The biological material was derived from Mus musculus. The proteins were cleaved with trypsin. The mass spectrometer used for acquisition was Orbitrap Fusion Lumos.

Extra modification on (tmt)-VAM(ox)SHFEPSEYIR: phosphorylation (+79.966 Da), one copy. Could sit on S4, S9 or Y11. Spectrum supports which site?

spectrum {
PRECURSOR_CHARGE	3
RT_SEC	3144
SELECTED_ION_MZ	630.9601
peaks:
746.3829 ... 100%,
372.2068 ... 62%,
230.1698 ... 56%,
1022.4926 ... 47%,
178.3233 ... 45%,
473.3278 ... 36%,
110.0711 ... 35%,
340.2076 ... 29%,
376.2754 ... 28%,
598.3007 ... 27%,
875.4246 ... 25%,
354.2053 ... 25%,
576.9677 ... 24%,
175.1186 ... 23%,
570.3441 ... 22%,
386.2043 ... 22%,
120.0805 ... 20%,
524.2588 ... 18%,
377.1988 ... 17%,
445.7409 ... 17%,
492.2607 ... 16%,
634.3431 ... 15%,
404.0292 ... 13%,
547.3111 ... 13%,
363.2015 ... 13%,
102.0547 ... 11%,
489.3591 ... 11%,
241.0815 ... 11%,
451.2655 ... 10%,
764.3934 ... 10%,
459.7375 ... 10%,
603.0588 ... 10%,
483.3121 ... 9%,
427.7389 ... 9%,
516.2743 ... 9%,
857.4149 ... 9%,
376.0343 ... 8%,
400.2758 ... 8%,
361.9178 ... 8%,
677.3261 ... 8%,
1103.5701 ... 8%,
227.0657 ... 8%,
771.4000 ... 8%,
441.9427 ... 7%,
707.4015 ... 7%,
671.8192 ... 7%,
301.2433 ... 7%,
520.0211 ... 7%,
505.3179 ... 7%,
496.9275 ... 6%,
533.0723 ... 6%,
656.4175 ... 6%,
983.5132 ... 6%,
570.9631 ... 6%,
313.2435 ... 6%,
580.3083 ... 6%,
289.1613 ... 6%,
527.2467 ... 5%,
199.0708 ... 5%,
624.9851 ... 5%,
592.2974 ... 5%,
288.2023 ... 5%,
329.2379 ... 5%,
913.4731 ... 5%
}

ion(s): y3 at 451.2655 and y4 at 580.3083 | fits: S9 | does not fit: Y11. The evidence from b5(2+) at 386.2043, b7(2+) at 524.2588 and b4 at 634.3431 fits S9 and not S4. Answer: S9 ((tmt)-VAM(ox)SHFEPS(ph)EYIR).

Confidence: 99%
Annotated peaks: 102.0547 is imm(E), 110.0711 is imm(H), 120.0805 is imm(F), 175.1186 is y1, 230.1698 is cleaved tag, 288.2023 is y2, 301.2433 is a1, 329.2379 is b1, 377.1988 is b5-H2O(2+), 386.2043 is b5(2+), 400.2758 is b2, 451.2655 is y3, 459.7375 is b6(2+), 483.3121 is b3-CH4SO, 524.2588 is b7(2+), 547.3111 is b3, 570.3441 is b4-CH4SO, 580.3083 is y4, 598.3007 is p-H3PO4(3+), 634.3431 is b4, 671.8192 is b10-H3PO4(2+), 707.4015 is b5-CH4SO, 746.3829 is y6-H3PO4, 771.4000 is b5, 875.4246 is y7-H3PO4, 983.5132 is b7-CH4SO, 1022.4926 is y8-H3PO4